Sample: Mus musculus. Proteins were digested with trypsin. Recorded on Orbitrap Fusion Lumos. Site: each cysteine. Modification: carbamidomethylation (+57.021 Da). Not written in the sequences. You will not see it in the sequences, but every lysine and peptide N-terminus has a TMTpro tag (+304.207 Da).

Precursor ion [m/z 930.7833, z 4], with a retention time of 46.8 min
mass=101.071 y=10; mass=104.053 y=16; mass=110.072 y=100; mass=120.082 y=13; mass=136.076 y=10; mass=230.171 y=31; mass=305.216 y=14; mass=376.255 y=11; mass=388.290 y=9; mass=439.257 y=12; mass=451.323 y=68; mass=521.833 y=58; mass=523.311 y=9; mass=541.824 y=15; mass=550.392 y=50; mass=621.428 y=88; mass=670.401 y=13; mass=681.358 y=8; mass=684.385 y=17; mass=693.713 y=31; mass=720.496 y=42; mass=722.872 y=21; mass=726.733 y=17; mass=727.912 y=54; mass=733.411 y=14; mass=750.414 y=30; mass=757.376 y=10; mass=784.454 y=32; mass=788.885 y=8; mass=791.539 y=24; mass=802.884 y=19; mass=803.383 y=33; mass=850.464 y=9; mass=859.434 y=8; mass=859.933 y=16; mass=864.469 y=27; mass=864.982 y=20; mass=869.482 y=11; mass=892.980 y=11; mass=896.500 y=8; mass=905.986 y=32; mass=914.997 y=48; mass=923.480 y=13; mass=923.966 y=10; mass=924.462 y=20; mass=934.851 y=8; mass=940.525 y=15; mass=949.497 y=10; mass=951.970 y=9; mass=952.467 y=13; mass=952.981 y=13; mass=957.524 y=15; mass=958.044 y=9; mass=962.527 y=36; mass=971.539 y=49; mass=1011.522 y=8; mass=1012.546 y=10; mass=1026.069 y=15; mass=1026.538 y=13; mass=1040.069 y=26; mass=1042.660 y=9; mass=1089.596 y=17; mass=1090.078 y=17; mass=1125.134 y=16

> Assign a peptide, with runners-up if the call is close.
ASFKPAEDLCTLHVAPILDNQAVAVK
How sure: 99%
Alternative assignments: -

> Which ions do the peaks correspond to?
101.071 immonium Q | 110.072 immonium H | 120.082 immonium F | 305.216 tag ion | 376.255 b1+ | 439.257 int(PILD) | 451.323 y1+ | 521.833 b4++ | 550.392 y2+ | 621.428 y3+ | 670.401 b7++ | 681.358 int(PILDNQ) | 693.713 b13+++ | 720.496 y4+ | 726.733 b14+++ | 727.912 b8++ | 750.414 b15+++ | 784.454 b9++ | 791.539 y5+ | 864.469 b10++ | 896.500 b19+++ | 905.986 b11-H2O++ | 914.997 b11++ | 962.527 b12-H2O++ | 971.539 b12++ | 1040.069 b13++ | 1042.660 b4+ | 1089.596 b14++ | 1125.134 b15++